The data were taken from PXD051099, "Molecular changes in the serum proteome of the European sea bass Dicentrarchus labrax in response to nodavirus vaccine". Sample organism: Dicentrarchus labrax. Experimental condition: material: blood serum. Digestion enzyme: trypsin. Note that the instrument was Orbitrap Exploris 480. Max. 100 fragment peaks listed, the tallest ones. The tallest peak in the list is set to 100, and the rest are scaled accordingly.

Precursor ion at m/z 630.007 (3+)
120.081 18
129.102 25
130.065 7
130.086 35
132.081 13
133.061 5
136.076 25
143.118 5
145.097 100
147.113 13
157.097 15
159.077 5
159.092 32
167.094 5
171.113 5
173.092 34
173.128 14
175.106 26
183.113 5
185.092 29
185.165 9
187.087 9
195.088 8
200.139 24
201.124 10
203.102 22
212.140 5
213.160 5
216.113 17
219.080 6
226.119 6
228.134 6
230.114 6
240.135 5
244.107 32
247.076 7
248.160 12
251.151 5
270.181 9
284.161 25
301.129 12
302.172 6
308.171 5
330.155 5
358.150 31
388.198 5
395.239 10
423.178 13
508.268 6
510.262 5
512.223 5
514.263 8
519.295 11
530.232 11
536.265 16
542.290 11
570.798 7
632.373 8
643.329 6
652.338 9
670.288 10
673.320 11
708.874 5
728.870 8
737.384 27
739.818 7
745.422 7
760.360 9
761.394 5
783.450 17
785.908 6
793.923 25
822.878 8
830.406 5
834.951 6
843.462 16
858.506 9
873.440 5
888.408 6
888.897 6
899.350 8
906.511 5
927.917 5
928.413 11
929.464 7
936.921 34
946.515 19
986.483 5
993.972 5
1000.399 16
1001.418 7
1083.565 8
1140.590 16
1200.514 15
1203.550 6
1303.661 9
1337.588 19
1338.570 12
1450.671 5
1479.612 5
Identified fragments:
ion	m/z
y1	133.061
Y immonium	136.076
a2	175.106
b2-H2O	185.092
b2	203.102
int VLG	270.181
b3-H2O	284.161
b3	302.172
int YGH	358.150
y5	514.263
y9 2+	542.290
y10 2+	570.798
y11 2+	652.338
y12 2+	708.874
y13-NH3 2+	728.870
y13 2+	737.384
y7	783.450
y14 2+	793.923
y15-NH3 2+	834.951
y15 2+	843.462
y8	946.515
y9	1083.565
y10	1140.590
y11	1303.661
Possible sequences:
#1 TTVLGLYGHYIRPQVGN | firm
Modified residues: none; Monoisotopic mass: 1887.0003 Da; Matched intensity: 30%; Backbone bonds with an ion: 11 of 16; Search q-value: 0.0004; From protein: Apolipoprotein A-II (apoa2, A0A8C4DAE6); Protein positions: 107-123; Taxon: Dicentrarchus labrax; Specificity: one end was not made by the enzyme; Order taken from the database: I11-R12, P13-G16